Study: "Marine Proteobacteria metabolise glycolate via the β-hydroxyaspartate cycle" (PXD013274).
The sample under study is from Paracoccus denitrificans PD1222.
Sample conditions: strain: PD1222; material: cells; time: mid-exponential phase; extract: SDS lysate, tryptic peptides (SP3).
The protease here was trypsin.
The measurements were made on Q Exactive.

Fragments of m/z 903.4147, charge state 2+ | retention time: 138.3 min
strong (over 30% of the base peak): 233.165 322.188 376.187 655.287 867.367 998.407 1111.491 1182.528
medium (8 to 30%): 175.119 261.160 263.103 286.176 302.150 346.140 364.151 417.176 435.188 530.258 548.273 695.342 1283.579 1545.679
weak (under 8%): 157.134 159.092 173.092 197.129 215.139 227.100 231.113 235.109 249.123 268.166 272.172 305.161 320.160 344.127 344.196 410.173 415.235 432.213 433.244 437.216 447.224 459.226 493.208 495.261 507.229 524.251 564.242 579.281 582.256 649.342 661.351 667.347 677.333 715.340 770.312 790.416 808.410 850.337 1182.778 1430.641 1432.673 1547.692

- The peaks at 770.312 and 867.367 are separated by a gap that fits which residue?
  The step is 97.055; proline (P) has residue mass 97.053 and matches it.

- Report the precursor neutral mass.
  That works out to 1804.815 Da: (m/z − 1.00728) × 2.

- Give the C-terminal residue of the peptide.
  Arginine, written R.

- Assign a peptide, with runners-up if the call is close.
  LFDFTALMPDMSDFR, probability 99%

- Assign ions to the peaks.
    175.119 y1
  322.188 y2
  437.216 y3
  524.251 y4
  655.287 y5
  770.312 y6
  867.367 y7
  998.407 y8
  1111.491 y9
  1182.528 y10
  1283.579 y11
  1430.641 y12
  1545.679 y13
  261.160 b2
  376.187 b3
  695.342 b6
  305.161 y2-NH3
  850.337 y7-NH3
  677.333 b6-H2O
  790.416 b7-H2O
  233.165 a2
  667.347 a6
  173.092 internal TA
  231.113 internal FT-H2O
  235.109 internal FD-CO
  249.123 internal FT
  263.103 internal FD
  268.166 internal TAL-H2O
  286.176 internal TAL
  302.150 internal FTA-H2O
  320.160 internal FTA
  344.127 internal MPD
  346.140 internal DFT-H2O
  364.151 internal DFT
  410.173 internal FDF
  433.244 internal FTAL
  435.188 internal DFTA

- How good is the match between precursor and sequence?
  The calculated m/z comes out at 903.4155, for an error of -0.9 ppm.

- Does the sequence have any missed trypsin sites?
  None were missed.

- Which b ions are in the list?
  b2, b3 and b6.